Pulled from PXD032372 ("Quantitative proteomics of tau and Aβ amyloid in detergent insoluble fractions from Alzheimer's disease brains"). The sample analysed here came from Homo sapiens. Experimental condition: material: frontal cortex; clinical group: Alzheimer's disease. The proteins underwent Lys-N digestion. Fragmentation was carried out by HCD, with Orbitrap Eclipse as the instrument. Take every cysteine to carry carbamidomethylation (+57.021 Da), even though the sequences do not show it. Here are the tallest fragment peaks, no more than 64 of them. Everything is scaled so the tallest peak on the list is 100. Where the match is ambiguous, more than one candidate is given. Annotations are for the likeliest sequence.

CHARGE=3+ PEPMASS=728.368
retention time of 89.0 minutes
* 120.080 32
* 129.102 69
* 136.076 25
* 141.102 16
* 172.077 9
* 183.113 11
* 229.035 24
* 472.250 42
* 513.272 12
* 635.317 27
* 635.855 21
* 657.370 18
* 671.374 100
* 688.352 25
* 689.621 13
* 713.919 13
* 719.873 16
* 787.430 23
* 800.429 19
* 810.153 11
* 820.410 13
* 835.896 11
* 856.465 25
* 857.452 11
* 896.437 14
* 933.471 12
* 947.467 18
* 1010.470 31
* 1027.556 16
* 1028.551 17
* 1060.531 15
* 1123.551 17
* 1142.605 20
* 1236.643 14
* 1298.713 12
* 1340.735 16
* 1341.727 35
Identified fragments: -
Peptide call: no confident match
Observed mass: 2182.082 Da